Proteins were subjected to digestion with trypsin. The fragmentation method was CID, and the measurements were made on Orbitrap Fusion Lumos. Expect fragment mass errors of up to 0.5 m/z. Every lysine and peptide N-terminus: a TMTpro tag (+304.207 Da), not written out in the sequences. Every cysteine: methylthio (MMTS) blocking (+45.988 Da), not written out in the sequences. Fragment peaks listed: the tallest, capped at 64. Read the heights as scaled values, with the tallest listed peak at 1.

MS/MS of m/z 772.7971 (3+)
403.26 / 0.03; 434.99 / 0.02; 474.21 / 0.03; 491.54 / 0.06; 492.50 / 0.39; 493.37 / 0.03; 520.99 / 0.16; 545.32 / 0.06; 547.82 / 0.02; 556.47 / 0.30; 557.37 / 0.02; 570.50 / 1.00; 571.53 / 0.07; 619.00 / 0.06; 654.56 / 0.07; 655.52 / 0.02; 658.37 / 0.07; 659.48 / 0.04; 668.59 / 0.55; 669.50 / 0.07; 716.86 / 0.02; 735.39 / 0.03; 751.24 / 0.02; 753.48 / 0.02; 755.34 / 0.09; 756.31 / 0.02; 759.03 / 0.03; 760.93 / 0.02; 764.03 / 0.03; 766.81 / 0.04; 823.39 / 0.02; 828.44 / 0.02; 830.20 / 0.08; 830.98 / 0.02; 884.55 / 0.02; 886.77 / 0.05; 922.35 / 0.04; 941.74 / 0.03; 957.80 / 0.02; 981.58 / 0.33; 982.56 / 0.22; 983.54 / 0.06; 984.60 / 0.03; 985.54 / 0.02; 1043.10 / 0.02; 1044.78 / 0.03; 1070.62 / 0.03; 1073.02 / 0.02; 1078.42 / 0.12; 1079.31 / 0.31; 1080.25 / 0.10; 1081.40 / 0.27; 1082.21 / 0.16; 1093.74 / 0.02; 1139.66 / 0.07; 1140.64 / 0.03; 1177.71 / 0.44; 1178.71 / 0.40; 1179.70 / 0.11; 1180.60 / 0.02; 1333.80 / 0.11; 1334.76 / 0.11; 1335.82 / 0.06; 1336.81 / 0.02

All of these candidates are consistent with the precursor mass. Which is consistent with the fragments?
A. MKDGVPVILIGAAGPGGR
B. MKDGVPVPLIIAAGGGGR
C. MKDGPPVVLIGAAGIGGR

B
Looking at matched b and y ions, we get 16 for A, 25 for B and 13 for C.

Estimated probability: 99%
Annotated peaks: 403.26: y5, 474.21: y6, 491.54: y11++, 492.50: b3++, 520.99: b4++, 545.32: y7, 570.50: b5++, 619.00: b6++, 658.37: y8, 668.59: b7++, 766.81: prec-H2O+++, 830.20: b10++, 884.55: y10, 886.77: b11++, 981.58: y11, 982.56: y11 13C, 1043.10: b16++, 1139.66: b5, 1140.64: b5 13C, 1177.71: y13, 1178.71: y13 13C, 1333.80: y15, 1334.76: y15 13C, 1335.82: b7, 1336.81: b7 13C